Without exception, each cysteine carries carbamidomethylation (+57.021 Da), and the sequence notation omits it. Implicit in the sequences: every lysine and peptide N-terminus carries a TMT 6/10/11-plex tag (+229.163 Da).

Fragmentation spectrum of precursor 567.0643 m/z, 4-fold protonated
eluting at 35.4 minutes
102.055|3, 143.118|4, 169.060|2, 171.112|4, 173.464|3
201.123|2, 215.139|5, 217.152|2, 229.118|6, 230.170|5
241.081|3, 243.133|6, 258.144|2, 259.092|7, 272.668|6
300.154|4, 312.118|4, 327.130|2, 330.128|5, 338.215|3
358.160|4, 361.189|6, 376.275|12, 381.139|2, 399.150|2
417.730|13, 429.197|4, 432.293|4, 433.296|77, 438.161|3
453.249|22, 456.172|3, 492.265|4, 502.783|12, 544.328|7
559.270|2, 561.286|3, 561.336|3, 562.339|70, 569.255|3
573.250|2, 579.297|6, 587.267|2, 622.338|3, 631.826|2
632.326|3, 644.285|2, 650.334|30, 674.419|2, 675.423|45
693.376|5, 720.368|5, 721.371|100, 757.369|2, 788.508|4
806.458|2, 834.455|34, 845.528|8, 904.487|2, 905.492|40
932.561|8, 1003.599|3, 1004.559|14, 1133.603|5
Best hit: FDSAAIAVEEASGILEGK
Assignment confidence: 0.99
Formula: C95[13C]8H167N21[15N]2O33; Calculated monoisotopic mass: 2264.2306 Da; Share of listed intensity explained: 85%; Cleavages seen: 16 of 17; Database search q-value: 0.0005; Protein match: Nucleolar protein 58 (CTHT_0006520, G0RYF6); Protein positions: 51-68; Order not fixed by the main ion series: F1-D2
Matched peaks:
y1: 376.275
y2: 433.296
y2++: 217.152
y3: 562.339
y4: 675.423
y4++: 338.215
y5: 788.508
y6: 845.528
y7: 932.561
y8: 1003.599
b2: 492.265
b3: 579.297
b4: 650.334
b5: 721.371
b6: 834.455
b7: 905.492
b8: 1004.559
b9: 1133.603
y3-H2O: 544.328
y3-H2O++: 272.668
y10-H2O++: 622.338
b3-H2O: 561.286
b4-H2O: 632.326
a5: 693.376
a6: 806.458
internal AV-CO: 143.118
internal AV: 171.112
internal VE-CO: 201.123
internal LE-CO: 215.139
internal VE: 229.118
internal EE-H2O: 241.081
internal LE: 243.133
internal SGI: 258.144
internal EE: 259.092
internal AVE: 300.154
internal EEA-H2O: 312.118
internal EEA: 330.128
internal VEE: 358.160
internal AVEE: 429.197
imm E: 102.055
whole tag: 230.170

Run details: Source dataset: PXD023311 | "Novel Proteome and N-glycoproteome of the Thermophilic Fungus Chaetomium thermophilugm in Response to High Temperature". Sample organism: Thermochaetoides thermophila. Experimental condition: strain: CGMCC 3.17990; material: mycelium; medium: CCM medium; time: 3 days growth; temperature: 30, 50 and 55 °C mixed in one TMT set; fraction: 16. Protein digestion was performed with trypsin. Note that the data were acquired on Q Exactive Plus with HCD fragmentation.